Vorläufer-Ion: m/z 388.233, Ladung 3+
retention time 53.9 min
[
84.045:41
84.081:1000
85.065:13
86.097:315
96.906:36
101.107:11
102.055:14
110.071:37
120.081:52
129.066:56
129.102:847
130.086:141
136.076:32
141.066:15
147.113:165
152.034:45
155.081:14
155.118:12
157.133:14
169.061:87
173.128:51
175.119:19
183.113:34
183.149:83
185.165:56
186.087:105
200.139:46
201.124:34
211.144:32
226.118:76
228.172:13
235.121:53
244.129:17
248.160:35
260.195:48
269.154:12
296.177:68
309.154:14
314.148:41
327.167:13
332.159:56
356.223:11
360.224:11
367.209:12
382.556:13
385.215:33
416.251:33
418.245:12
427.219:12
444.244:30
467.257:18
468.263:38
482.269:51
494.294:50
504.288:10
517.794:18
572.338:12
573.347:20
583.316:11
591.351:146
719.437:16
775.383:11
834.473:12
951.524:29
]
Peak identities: 147.113 is y1 +K | 719.437 is y6 | 360.224 is y6++ | 468.263 is y8++ +SE | 517.794 is y9++ +V | 228.172 is b2 +KV | 444.244 is b4 +SE | 129.102 is y1-H2O | 130.086 is y1-NH3 | 211.144 is b2-NH3 | 427.219 is b4-NH3 | 101.107 is a1 | 416.251 is a4 | 382.556 is precursor-NH3+++ | 84.045 is imm E-H2O | 84.081 is imm K-NH3 | 86.097 is imm L/I | 102.055 is imm E | 120.081 is imm F
Interpretation: KVSEIAIQFK, probability 0.90
Mods: none
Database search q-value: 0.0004
Observed mass: 1161.677 Da

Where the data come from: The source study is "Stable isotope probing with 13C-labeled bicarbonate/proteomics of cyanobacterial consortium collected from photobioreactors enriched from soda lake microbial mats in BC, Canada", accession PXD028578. Stable isotope probing with 13C-bicarbonate combined with metaproteomics was used to follow carbon transfer from the cyanobacterium Candidatus Phormidium alkaliphilum to heterotrophic members of an alkaliphilic soda-lake consortium. Cultures from a stirred photobioreactor received 2% 13C bicarbonate under a 16:8 h light:dark cycle. Samples were taken initially and at the end of each day and night over two days. Recorded for this sample: organism: cyanobacterial consortium (Candidatus Phormidium alkaliphilum with heterotrophic bacteria); material: cell pellet; treatment: 13C-bicarbonate (2% 13C); setting: stirred photobioreactor, 16:8 h light:dark. Enzyme: trypsin. MS2 spectra: HCD, acquired on Q Exactive.